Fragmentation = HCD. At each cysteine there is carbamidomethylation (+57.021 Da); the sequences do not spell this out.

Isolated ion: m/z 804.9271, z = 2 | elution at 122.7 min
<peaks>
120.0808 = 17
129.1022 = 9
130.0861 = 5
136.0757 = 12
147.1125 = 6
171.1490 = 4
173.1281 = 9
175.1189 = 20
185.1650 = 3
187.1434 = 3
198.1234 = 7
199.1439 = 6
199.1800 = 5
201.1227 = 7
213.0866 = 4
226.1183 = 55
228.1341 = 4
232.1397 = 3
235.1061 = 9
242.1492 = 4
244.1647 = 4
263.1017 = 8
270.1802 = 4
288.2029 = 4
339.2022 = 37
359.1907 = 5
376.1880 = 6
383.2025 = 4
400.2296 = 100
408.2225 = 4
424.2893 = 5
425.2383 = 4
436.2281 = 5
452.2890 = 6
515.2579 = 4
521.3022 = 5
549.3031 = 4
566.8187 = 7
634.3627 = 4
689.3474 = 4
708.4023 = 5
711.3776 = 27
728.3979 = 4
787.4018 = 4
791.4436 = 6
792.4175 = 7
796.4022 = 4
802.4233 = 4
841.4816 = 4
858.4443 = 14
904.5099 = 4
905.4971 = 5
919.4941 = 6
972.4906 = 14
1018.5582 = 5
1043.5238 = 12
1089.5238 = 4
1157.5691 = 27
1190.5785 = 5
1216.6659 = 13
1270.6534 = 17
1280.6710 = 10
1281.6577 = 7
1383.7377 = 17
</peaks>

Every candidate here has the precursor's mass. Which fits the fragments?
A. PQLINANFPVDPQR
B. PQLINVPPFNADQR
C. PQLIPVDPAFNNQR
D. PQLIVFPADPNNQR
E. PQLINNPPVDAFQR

Option A, PQLINANFPVDPQR. Matches among the b and y ions: 13 for A, 8 for B, 7 for C, 7 for D and 8 for E.

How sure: confident, 99%
Fragment annotation:
mz,ion
120.0808,imm(F)
175.1189,y1
198.1234,a2
213.0866,DP internal
226.1183,b2
228.1341,IN internal
242.1492,QL internal
339.2022,b3
383.2025,y3-NH3
400.2296,y3
424.2893,a4
452.2890,b4
515.2579,y4
549.3031,b5-NH3
711.3776,y6
858.4443,y7
972.4906,y8
1043.5238,y9
1157.5691,y10
1270.6534,y11
1383.7377,y12